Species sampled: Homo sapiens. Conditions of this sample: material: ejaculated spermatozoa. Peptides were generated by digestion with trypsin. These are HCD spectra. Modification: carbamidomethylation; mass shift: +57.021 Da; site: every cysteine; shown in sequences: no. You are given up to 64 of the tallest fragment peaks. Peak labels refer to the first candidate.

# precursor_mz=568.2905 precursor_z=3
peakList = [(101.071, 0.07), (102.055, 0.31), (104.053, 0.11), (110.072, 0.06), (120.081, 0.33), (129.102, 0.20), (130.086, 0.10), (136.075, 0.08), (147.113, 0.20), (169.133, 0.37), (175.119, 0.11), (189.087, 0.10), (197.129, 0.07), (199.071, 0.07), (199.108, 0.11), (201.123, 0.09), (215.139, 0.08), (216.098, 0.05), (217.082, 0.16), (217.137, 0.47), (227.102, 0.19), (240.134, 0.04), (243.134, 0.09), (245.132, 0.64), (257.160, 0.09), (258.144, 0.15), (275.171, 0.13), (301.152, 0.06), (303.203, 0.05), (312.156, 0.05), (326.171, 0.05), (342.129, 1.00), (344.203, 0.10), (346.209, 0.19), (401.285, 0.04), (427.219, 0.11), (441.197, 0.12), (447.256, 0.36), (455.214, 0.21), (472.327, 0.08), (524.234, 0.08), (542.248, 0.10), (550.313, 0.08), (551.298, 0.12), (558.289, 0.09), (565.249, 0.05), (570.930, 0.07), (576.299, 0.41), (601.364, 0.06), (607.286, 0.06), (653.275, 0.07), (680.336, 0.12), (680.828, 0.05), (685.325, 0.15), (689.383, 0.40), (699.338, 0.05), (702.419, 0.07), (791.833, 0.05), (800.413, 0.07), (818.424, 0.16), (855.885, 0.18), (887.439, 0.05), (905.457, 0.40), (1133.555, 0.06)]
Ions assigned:
int PED	342.129
b2	245.132
a2	217.137
y5	576.299
y6	689.383
y8	905.457
int VP-CO	169.133
y4	447.256
Imm-E	102.055
int PEDI	455.214
y1-H2O	129.102
y1	147.113
int PE	227.102
y3	346.209
int SE	217.082
y7	818.424
y2-NH3	258.144
b6	685.325
y2	275.171
int VPED	441.197
y12^2+	680.336
int PE-CO	199.108
Imm-M	104.053
b3	344.203
int SE-CO	189.087
int PEDIS	542.248
y1-NH3	130.086
y5-H2O	558.289
int IS	201.123
int EL	243.134
y2-H2O	257.160
int EL-CO	215.139
int VP	197.129
y7-H2O	800.413
int SE-H2O	199.071
Imm-Q	101.071
int TAQ	301.152
y8-H2O	887.439
int VPE	326.171
Best hit: LMVPEDISELETAQK (99%)
Calculated mass: 1701.8495 Da | Precursor error: +0.1 ppm | From protein: Adenylate kinase 8 (AK8, Q96MA6) | Taxon: Homo sapiens | Observed mass: 1701.850 Da | Order taken from the database: L1-M2, P4-D6